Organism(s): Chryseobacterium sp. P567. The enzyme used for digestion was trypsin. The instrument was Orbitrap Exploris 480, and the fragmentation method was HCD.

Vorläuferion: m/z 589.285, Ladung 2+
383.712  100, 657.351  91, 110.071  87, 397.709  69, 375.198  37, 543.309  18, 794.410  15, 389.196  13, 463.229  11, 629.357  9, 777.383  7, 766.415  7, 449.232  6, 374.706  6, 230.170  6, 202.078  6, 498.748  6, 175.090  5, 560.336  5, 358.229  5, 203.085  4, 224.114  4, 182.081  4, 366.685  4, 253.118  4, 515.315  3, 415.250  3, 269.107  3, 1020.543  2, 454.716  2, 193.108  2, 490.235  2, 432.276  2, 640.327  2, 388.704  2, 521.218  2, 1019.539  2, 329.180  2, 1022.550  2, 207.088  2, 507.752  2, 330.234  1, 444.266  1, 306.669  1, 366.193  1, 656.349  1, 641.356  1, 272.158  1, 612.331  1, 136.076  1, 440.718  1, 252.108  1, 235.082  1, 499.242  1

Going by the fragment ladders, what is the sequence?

The neutral mass calculated from the precursor m/z 589.285 and charge 2+ is 1176.555 Da.

y series, read from the C-terminus, starting from water plus a proton (19.018):
y1 182.081: +163.063 = Y
y2 253.118: +71.037 = A
y4 521.218: +268.100 = a mass that would fit H + M
Delta mass, final y ion to intact peptide (MH+): 656.34 = an open gap

From a start of one proton (1.007), the b ions read from the N-terminal end:
b1 358.229: +357.222 = Q with the terminal +229.16
b2 415.250: +57.021 = G
b3 543.309: +128.059 = Q
b4 657.351: +114.042 = N
b5 794.410: +137.059 = H
Mass difference, last b ion to MH+ minus H2O: 365.14 = an open gap

Between the cleavages of b 794.410 and y 253.118, by the precursor mass: 131.04 = M

Result: [TMT6plex]-QGQNHMAY, 1176.555 Da (calculated).

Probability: 0.99
Peak annotations:
y1 182.08
y2 253.12
y4 521.22
b1 358.23
b2 415.25
b3 543.31
b4 657.35
b5 794.41
b5++ 397.71
b6++ 463.23
b7++ 498.75
b4-NH3 640.33
b5-NH3 777.38
b5-H2O++ 388.70
b5-NH3++ 389.20
b6-NH3++ 454.72
b7-NH3++ 490.24
a1 330.23
a3 515.32
a4 629.36
a5 766.42
int MA-CO 175.09
int MA 203.09
int NH-CO 224.11
int NH 252.11
int HM 269.11
immonium H 110.07
immonium Y 136.08
whole tag 230.17